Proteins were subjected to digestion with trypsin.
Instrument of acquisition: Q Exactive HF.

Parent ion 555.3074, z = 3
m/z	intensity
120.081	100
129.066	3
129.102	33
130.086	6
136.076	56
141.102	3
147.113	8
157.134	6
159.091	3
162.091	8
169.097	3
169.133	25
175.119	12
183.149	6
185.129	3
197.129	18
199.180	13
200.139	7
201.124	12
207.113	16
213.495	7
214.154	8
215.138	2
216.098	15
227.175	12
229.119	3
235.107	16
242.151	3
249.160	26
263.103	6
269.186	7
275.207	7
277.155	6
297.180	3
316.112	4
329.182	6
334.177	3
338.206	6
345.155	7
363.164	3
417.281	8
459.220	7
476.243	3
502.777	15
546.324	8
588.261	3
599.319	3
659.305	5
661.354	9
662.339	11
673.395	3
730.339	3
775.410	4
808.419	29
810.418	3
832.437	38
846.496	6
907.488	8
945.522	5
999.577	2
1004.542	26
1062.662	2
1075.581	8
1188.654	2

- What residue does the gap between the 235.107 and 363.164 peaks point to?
  It works out to 128.057, which fits glutamine (Q) (residue mass 128.059).

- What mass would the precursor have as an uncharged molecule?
  The m/z less the proton mass (1.00728), all multiplied by 3, is 1662.900 Da.

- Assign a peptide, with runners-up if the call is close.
  FSQILAPVFDEAAKK (0.99)

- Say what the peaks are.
  147.11 -> y1; 275.21 -> y2; 417.28 -> y4; 546.32 -> y5; 661.35 -> y6; 808.42 -> y7; 907.49 -> y8; 1004.54 -> y9; 502.78 -> y9²⁺; 1075.58 -> y10; 1188.65 -> y11; 235.11 -> b2; 363.16 -> b3; 476.24 -> b4; 129.10 -> y1-H2O; 130.09 -> y1-NH3; 345.16 -> b3-H2O; 459.22 -> b4-NH3; 207.11 -> a2; 141.10 -> int(AP-CO); 157.13 -> int(LA-CO); 169.10 -> int(AP); 169.13 -> int(PV-CO); 185.13 -> int(LA); 197.13 -> int(PV); 199.18 -> int(IL-CO); 200.14 -> int(AK); 214.15 -> int(QI-CO); 216.10 -> int(SQ); 227.18 -> int(IL); 242.15 -> int(QI); 263.10 -> int(FD); 316.11 -> int(DEA); 329.18 -> int(SQI); 588.26 -> int(PVFDE); 659.31 -> int(PVFDEA); 120.08 -> Imm-F
Likely co-fragmented peptide: YLGLMENLR/2 at m/z 554.79, with 175.12 -> y1; 277.16 -> b2; 334.18 -> b3; 775.41 -> y6; 832.44 -> y7; 945.52 -> y8